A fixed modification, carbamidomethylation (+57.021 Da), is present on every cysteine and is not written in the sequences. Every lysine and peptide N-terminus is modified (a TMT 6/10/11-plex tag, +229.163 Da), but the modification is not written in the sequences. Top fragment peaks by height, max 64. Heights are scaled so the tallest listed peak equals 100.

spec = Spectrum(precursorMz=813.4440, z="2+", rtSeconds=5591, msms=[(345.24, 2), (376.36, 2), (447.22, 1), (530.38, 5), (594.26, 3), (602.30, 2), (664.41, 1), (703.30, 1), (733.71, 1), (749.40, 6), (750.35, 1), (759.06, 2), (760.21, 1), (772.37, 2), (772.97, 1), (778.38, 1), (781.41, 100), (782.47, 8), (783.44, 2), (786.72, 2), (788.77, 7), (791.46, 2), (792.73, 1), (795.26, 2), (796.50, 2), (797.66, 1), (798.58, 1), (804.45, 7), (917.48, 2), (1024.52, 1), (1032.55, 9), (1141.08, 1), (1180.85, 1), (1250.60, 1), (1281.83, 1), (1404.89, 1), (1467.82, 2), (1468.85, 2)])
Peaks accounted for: 376.36 is y1 +K; 594.26 is y3 +M(ox)A; 345.24 is b1 +D; 917.48 is b7; 1032.55 is b8 +D; 1250.60 is b10 +M(ox)A
Potential peptides:
  DTGVTTLDM(ox)AK - 90%
Modified residues: oxidation on M9
Monoisotopic mass: 1624.8748 Da
Error: -0.8 ppm
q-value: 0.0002
Neutral mass: 1624.873 Da

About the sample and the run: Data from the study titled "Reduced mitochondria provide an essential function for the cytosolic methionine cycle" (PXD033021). Taxonomy: Paratrimastix pyriformis. Recorded for this sample: material: cells; tmt channels: differential centrifugation subcellular fractions (LOPIT). Protease used: trypsin. Instrument and fragmentation method: Orbitrap Fusion, CID. MS2 resolution: low (0.5 m/z tolerance).